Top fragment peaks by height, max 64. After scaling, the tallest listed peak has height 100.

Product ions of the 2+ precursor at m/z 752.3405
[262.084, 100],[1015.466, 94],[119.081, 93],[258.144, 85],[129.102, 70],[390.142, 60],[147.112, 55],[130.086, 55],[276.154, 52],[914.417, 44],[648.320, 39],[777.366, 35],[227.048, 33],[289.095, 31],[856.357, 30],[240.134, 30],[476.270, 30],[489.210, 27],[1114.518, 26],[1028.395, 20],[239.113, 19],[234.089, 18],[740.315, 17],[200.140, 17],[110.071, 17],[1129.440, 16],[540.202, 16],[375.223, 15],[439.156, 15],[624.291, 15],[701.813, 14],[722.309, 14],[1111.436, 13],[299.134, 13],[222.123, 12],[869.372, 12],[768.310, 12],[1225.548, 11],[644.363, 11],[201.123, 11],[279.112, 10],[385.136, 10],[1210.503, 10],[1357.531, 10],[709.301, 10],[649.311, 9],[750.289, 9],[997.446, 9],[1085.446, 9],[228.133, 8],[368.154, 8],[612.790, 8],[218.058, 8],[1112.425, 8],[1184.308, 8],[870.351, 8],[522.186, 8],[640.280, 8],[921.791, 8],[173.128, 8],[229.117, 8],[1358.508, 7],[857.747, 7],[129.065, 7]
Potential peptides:
1) TC(cam)QVTHEGDTVEK (near certain)
Modifications: carbamidomethylation on C2
Formula: C60H98N18O25S
Monoisotopic mass: 1502.6671 Da
Mass error: -0.4 ppm
Matched intensity: 71%
Bond coverage: 11 of 12
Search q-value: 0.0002
Order not shown by the fragments: G8-D9
Marked peaks: 262.084 b2+, 1015.466 y9+, 258.144 y2-H2O+, 129.102 y1-H2O+, 390.142 b3+, 147.112 y1+, 130.086 y1-NH3+, 276.154 y2+, 914.417 y8+, 648.320 y6+, 777.366 y7+, 289.095 internal-C(cam)Q, 856.357 b7+, 476.270 y4+, 489.210 b4+, 1028.395 b9+, 239.113 internal-TH, 234.089 a2+, 200.140 internal-QV-CO, 110.071 imm H, 1129.440 b10+, 375.223 y3+, 439.156 internal-HEGD, 701.813 y12++, 1111.436 b10-H2O+, 201.123 internal-VT, 1210.503 b11-H2O+, 709.301 b6-H2O+, 997.446 y9-H2O+, 228.133 internal-QV, 368.154 internal-THE, 612.790 y11-H2O++, 1112.425 b10-NH3+, 173.128 internal-VT-CO, 229.117 internal-VE

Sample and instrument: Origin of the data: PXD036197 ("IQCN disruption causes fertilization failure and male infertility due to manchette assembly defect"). Sample organism: Mus musculus. Conditions of this sample: strain: C57BL/6J; material: testis; time: 8 weeks of age; extract: calmodulin immunoprecipitation eluate. Digestion protease: trypsin. The mass spectrometer was Q Exactive HF. The software merged each recognised isotope cluster into one peak at charge 1.